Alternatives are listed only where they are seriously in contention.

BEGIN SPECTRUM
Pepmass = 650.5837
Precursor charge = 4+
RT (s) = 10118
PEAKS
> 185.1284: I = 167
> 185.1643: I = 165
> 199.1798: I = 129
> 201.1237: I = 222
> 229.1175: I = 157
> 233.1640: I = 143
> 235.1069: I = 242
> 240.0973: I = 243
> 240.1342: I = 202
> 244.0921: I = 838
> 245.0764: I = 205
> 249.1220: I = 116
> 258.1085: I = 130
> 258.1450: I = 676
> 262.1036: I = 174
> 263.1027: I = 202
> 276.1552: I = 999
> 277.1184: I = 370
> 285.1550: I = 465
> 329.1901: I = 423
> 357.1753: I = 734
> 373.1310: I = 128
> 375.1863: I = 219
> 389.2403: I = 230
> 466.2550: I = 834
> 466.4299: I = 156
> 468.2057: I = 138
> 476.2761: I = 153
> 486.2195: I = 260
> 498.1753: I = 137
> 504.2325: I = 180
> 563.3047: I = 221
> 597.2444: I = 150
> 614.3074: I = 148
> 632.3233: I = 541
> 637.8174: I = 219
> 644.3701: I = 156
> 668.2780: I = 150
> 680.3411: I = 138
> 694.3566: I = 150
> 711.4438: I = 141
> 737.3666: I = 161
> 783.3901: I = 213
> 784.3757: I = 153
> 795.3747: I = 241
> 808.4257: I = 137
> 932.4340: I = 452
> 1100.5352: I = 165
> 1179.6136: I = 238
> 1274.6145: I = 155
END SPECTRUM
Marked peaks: 466.2550 is y4, 357.1753 is int LDQ, 258.1450 is b3, 932.4340 is y8, 329.1901 is y3, 486.2195 is int QLDE, 795.3747 is y7, 637.8174 is y12++, 240.1342 is b3-H2O, 1274.6145 is y12, 694.3566 is y13++, 614.3074 is b6, 680.3411 is y6
Candidate: GSLDQLDEVAALIAATVHDVDHPGR
Probability: 0.90
PTMs: none; Monoisotopic mass: 2598.3038 Da; Matched intensity: 35%; Protein match: High affinity cAMP-specific and IBMX-insensitive 3',5'-cyclic phosphodiesterase 8B (Pde8b, E9Q4S1); Location: 618-642; Precursor neutral mass: 2598.306 Da; Residues the ladder does not order: G1-L3, D4-L6, D7-L12, A14-V17, V20-D21, P23-R25

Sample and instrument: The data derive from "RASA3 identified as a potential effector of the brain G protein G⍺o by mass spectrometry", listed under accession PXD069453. The biological source of the sample is Mus musculus. Experimental condition: material: whole brain lysate immunoprecipitate; treatment: anti-Gαo IP, GDP; dose: 100 µM nucleotide; extract: gel plug in-gel tryptic digest. The proteins were cleaved with trypsin. Recorded on Q Exactive Plus.